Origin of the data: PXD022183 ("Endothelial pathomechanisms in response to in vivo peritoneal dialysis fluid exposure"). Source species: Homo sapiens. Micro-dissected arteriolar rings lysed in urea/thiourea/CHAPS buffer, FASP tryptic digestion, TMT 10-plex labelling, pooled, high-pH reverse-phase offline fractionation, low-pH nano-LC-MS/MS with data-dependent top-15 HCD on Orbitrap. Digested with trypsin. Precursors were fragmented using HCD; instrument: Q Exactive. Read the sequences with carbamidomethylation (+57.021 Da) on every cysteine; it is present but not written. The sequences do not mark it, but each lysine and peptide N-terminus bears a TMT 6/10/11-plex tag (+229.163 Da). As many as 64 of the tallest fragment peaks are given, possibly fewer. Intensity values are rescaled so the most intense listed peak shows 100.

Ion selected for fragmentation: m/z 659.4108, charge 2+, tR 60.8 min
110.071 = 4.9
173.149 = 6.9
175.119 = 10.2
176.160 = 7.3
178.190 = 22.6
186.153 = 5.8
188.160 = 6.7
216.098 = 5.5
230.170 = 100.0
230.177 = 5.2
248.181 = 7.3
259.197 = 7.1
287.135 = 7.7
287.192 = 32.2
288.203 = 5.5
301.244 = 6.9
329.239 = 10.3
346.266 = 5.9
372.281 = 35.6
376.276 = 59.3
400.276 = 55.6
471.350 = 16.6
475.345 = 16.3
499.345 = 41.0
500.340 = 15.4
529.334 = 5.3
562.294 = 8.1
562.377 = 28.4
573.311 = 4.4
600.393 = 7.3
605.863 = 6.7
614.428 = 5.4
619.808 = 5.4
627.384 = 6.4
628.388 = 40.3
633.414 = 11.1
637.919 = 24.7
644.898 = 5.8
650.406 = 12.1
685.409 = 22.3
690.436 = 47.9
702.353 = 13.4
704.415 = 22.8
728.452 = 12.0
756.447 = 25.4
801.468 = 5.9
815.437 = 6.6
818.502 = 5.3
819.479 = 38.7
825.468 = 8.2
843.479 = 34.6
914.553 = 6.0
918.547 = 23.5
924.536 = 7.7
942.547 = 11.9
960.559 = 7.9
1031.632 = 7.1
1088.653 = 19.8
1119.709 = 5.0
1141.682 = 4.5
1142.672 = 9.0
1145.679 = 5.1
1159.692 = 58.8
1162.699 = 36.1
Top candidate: GLVEGASVK, very high
Monoisotopic mass: 1316.8069 Da | Precursor mass error: +0.1 ppm | Backbone bonds with an ion: 8 of 8 | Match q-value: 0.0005 | Source protein: Nestin (NES, P48681) | Organism: Homo sapiens | Precursor neutral mass: 1316.807 Da | Residues the ladder does not order: none
Interpreted peaks: y1 +K 376.276, y2 +V 475.345, y3 +S 562.377, y4 +A 633.414, y5 +G 690.436, y6 +E 819.479, y7 +V 918.547, y8 +L 1031.632, b1 +G 287.192, b2 +L 400.276, b3 +V 499.345, b4 +E 628.388, b5 +G 685.409, b6 +A 756.447, b7 +S 843.479, b8 +V 942.547, y6-H2O 801.468, b7-H2O 825.468, b8-H2O 924.536, a1 259.197, a2 372.281, a3 471.350, a4 600.393, a6 728.452, a8 914.553, precursor-H2O^2 650.406, internal GAS 216.098, intact tag 230.170